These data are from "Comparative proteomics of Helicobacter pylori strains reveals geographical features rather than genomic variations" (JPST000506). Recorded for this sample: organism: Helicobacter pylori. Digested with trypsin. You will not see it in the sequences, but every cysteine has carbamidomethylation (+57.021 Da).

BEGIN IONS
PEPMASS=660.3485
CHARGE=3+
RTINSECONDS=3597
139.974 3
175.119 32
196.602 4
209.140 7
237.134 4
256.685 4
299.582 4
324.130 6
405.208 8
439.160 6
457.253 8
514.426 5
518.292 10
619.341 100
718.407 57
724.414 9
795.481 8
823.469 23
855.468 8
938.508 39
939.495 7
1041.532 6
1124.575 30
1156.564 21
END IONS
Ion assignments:
* 175.12 = y1 +R
* 405.21 = y3 +TE
* 518.29 = y4 +I
* 619.34 = y5 +T
* 718.41 = y6 +V
* 855.47 = y7 +H
* 1041.53 = y9 +GE
* 1156.56 = y10 +N(+0.98)
* 457.25 = b4
* 724.41 = b7 +PAV
* 823.47 = b8 +V
* 938.51 = b9 +N(+0.98)
* 1124.58 = b11 +GE
* 795.48 = a8
* 209.14 = HV-CO internal
* 237.13 = HV internal
* 324.13 = GEH internal
* 439.16 = N(+0.98)GEH internal
Call: KGDRPAVVN(+0.98)GEHVTITER, very high
Modified residues: deamidation on N9
Elemental formula: C83H139N27O29
Theoretical neutral mass: 1978.0232 Da
Intensity explained: 94%
Protein: Fumarate reductase flavoprotein subunit (frdA, O06913)
Precursor neutral mass: 1978.024 Da
Order taken from the database: K1-R4, P5-V7, G10-E11, T16-E17